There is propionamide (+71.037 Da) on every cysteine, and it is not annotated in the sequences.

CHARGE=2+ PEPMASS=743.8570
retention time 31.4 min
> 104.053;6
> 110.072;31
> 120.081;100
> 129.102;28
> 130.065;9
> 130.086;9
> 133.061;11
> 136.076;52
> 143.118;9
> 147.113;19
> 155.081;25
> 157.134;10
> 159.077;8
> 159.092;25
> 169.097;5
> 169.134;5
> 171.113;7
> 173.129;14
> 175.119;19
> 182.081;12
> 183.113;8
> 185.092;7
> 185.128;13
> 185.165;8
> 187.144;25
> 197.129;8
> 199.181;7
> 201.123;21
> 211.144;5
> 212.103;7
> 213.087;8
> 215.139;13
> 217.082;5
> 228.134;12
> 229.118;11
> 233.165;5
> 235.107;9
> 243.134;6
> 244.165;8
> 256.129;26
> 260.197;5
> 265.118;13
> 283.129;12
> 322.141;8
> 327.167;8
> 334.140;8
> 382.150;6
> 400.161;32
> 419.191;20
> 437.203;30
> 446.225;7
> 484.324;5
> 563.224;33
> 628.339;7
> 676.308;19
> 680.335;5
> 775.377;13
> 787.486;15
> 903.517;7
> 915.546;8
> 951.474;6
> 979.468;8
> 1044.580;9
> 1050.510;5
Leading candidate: DFHYIVFGAPGTY 99%
Molecular formula: C73H95N15O19
Intensity explained: 53%
Taxon: Homo sapiens
Cleavage: one end was not made by the enzyme
Order not fixed by the main ion series: D1-H3, F7-G8, P10-G11
What each peak is: 110.072 [immonium H] | 120.081 [immonium F] | 136.076 [immonium Y] | 155.081 [int. PG] | 159.077 [int. GT] | 169.097 [int. AP] | 182.081 [y1] | 235.107 [a2] | 256.129 [int. PGT] | 265.118 [y2-H2O] | 283.129 [y2] | 322.141 [y3-H2O] | 327.167 [int. APGT] | 382.150 [b3-H2O] | 400.161 [b3] | 419.191 [y4-H2O] | 437.203 [y4] | 563.224 [b4] | 676.308 [b5] | 775.377 [b6] | 951.474 [a8] | 979.468 [b8] | 1050.510 [b9]

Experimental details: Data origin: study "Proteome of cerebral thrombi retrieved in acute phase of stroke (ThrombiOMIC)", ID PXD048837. Species of origin: Homo sapiens. Conditions of this sample: material: cerebral thrombus; clinical group: acute ischemic stroke with large vessel occlusion; treatment: mechanical thrombectomy; extract: gel portion 130-40 kDa, in-gel tryptic digest. Peptides were generated by digestion with trypsin. The measurements used Q Exactive as the mass spectrometer and HCD for fragmentation.